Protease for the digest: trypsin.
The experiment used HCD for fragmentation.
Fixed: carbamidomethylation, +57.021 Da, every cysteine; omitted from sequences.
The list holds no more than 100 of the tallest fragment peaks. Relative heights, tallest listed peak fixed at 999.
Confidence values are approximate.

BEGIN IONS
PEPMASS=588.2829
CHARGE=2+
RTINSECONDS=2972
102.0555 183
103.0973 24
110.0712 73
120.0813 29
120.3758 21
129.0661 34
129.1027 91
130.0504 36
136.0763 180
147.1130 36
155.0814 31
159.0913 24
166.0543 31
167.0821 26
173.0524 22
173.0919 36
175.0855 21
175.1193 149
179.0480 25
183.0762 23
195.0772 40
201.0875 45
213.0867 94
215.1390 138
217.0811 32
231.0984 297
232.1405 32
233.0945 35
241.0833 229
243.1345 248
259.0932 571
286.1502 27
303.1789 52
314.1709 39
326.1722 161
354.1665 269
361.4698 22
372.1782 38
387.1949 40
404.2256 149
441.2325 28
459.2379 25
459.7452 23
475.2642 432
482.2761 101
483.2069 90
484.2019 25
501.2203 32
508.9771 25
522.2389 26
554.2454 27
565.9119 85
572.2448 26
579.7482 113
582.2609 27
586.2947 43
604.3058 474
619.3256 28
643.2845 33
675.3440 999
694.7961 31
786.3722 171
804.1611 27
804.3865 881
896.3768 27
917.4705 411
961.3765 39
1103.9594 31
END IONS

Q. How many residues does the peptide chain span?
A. Length: 10 residues.

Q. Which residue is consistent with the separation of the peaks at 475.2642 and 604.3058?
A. That is a gap of 129.0416, so it matches glutamate (E) (residue mass 129.0426).

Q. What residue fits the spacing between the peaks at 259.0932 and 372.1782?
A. gap=113.0850; residue=leucine or isoleucine (L/I); residue mass=113.0841

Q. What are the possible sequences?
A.
#1 EEIEAEATQR (0.99)

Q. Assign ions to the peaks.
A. 175.1193 = y1; 303.1789 = y2; 404.2256 = y3; 475.2642 = y4; 604.3058 = y5; 675.3440 = y6; 804.3865 = y7; 917.4705 = y8; 459.2379 = y8++; 259.0932 = b2; 372.1782 = b3; 501.2203 = b4; 286.1502 = y2-NH3; 586.2947 = y5-H2O; 786.3722 = y7-H2O; 241.0833 = b2-H2O; 354.1665 = b3-H2O; 483.2069 = b4-H2O; 554.2454 = b5-H2O; 102.0555 = a1; 231.0984 = a2; 155.0814 = internal-AT-H2O; 173.0919 = internal-AT; 183.0762 = internal-EA-H2O; 201.0875 = internal-EA; 215.1390 = internal-EI-CO; 243.1345 = internal-EI; 314.1709 = internal-IEA

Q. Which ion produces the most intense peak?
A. Ion: y6. m/z: 675.3440. Corresponds to the last 6 residues (AEATQR), charge 1+.

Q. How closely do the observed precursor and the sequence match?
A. Calculated m/z 588.2806 implies an error of +4.0 ppm.

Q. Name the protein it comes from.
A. Axin-2 (AXIN2, Q9Y2T1), residues 529 to 538.